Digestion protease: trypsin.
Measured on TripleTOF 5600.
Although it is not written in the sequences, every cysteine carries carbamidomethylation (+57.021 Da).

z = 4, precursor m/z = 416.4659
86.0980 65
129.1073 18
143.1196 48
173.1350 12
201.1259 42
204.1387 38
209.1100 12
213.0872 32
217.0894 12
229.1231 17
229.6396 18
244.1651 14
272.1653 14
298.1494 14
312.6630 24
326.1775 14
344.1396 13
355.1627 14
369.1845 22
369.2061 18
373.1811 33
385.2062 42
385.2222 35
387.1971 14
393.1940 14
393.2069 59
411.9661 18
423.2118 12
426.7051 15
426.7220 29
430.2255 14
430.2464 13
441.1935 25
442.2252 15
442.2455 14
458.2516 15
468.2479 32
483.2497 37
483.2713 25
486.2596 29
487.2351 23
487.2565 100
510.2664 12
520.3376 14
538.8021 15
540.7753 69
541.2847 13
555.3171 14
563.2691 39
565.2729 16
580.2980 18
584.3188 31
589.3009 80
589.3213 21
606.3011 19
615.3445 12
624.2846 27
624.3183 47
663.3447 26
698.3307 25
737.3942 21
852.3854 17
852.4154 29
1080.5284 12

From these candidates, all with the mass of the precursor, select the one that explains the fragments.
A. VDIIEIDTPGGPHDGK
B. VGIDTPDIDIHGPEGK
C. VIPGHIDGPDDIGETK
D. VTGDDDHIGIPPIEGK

Answer: B
How many b and y ions match? 0 for A, 16 for B, 0 for C and 2 for D.

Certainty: 0.99
Peak assignments: 86.0980 [imm. L/I]; 213.0872 [internal PD]; 312.6630 [y6(2+)]; 369.2061 [y7(2+)]; 385.2062 [b4]; 393.1940 [y11(3+)]; 411.9661 [parent-18(4+)]; 426.7220 [y8(2+)]; 430.2255 [y4]; 468.2479 [b5-18]; 483.2497 [y9(2+)]; 486.2596 [b5]; 487.2565 [y5]; 540.7753 [y10(2+)]; 580.2980 [y11-18(2+)]; 589.3009 [y11(2+)]; 606.3011 [y6-18]; 624.3183 [y6]; 698.3307 [b7]; 737.3942 [y7]; 852.4154 [y8]; 1080.5284 [y10]